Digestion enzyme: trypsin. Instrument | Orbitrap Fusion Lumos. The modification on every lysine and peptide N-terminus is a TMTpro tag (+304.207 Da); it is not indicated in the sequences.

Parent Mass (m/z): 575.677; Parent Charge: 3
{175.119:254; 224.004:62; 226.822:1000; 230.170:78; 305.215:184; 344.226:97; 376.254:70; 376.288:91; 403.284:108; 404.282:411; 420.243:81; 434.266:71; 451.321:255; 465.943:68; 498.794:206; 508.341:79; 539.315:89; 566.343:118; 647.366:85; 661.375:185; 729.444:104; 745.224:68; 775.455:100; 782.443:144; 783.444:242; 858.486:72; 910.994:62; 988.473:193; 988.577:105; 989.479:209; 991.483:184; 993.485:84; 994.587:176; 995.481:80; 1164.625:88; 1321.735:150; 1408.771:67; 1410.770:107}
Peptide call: VPLDEYPKR, probability 95%
Modifications: only the fixed ones | Intensity explained: 31% | Bonds covered: 4 of 8 | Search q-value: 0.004 | Residues the ladder does not order: P2-D4, Y6-K8
Fragment ions: 404.282 (b1) | 175.119 (y1) | 498.794 (y5^2) | 661.375 (y8^2) | 305.215 (cleaved tag) | 1321.735 (y8) | 729.444 (b4) | 344.226 (y3-NH3^2) | 376.288 (a1) | 858.486 (b5) | 434.266 (y4^2)